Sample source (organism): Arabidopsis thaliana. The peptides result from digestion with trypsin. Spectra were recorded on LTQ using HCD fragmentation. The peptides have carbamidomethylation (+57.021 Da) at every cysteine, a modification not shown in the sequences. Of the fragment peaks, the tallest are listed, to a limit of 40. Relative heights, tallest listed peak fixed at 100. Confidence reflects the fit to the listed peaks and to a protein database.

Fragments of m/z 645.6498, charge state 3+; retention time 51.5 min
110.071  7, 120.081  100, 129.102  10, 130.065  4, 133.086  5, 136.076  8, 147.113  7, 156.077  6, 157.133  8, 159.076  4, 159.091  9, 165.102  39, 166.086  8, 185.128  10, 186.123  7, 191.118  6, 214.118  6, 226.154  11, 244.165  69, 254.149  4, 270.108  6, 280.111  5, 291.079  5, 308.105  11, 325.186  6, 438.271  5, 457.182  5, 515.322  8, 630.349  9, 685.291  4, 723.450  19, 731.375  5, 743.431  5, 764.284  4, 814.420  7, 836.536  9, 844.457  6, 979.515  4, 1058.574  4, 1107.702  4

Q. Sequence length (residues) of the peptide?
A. Residue count: 17.

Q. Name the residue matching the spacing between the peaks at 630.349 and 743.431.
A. The peaks are 113.082 apart, matching leucine or isoleucine (L/I) with residue mass 113.084.

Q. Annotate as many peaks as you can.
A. [(120.081, "immonium F"), (244.165, "y2"), (226.154, "y2-H2O"), (308.105, "b2"), (129.102, "y1-H2O"), (630.349, "y6"), (515.322, "y5"), (147.113, "y1"), (814.420, "y15(2+)"), (110.071, "immonium H"), (457.182, "int GFDH"), (280.111, "a2"), (743.431, "y7"), (1058.574, "y10"), (764.284, "b6")]

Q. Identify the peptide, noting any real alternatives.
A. FCGFDHIDSLIDATVPK
Confidence: very high, 99%
Also possible: none in contention

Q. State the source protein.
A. Glycine dehydrogenase (decarboxylating) 1, mitochondrial (GLDP1, Q94B78), residues 97 to 113; number of other genes with the same peptide: 1.

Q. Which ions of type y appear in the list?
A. y1, y2, y5, y6, y7, y10 and y15.

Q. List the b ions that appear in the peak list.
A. b2 and b6.